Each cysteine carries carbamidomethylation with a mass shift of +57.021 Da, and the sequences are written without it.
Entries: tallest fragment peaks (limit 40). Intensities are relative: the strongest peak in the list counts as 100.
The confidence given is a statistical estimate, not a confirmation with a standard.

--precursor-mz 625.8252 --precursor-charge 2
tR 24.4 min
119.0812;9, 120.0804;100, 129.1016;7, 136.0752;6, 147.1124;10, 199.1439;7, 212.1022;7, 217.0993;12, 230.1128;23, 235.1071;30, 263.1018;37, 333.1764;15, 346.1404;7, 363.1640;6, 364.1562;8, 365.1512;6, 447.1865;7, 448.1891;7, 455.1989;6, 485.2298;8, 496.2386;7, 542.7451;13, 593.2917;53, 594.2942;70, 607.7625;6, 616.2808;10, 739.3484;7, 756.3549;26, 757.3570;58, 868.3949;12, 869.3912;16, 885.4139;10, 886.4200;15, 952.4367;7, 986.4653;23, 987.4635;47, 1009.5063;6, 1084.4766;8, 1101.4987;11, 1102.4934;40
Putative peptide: LQENLQQLQH [uncertain] / AGLRPASCGPHK [outside chance]
Another sequence also explains some of the peaks.
Observed mass: 1249.636 Da
Annotation (top candidate):
485.2298 b4
1009.5063 y8

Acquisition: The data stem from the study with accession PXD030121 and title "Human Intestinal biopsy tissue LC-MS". The biological source of the sample is Homo sapiens. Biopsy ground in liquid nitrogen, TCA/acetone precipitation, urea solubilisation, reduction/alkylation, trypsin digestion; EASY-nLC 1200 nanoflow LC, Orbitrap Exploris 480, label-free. Proteolysis: trypsin. The instrument in this experiment was Orbitrap Exploris 480; ions were fragmented by HCD.